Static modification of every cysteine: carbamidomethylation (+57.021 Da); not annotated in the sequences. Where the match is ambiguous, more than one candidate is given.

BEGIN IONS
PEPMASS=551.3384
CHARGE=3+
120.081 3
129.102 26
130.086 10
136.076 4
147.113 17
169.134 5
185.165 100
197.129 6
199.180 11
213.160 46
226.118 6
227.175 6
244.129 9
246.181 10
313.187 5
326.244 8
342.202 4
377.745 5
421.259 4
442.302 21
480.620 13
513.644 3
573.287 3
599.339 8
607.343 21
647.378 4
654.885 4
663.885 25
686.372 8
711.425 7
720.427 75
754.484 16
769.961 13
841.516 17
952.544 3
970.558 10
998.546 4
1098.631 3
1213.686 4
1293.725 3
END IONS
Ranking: {"LVLLDKESPSKPVVK": 0.99}
PTMs: none | Formula: C76H134N18O22 | Monoisotopic mass: 1650.9920 Da | Precursor error: +0.8 ppm | Bond coverage: 10 of 14 | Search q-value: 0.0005 | Order not shown by the fragments: D5-K6, P9-K11, P12-V13
Ions assigned: 129.102 [y1-18], 130.086 [y1-17], 147.113 [y1], 169.134 [internal PV-28], 185.165 [a2], 197.129 [internal PV], 199.180 [internal LL-28], 213.160 [b2], 227.175 [internal LL], 244.129 [internal DK], 246.181 [y2], 313.187 [internal PSK], 326.244 [b3], 342.202 [internal LLD], 377.745 [y7^2+], 421.259 [y8^2+], 442.302 [y4], 480.620 [y13^3+], 513.644 [y14^3+], 607.343 [y11^2+], 654.885 [y12-18^2+], 663.885 [y12^2+], 711.425 [y13-18^2+], 720.427 [y13^2+], 754.484 [y7], 769.961 [y14^2+], 841.516 [y8], 952.544 [y9-18], 970.558 [y9], 1213.686 [y11]

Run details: Species listed for the study: Homo sapiens and Burkholderia thailandensis. Recorded for this sample: extract: total lysate (input); fraction: gel band 9. Cleaved with trypsin. Data acquired on Q Exactive.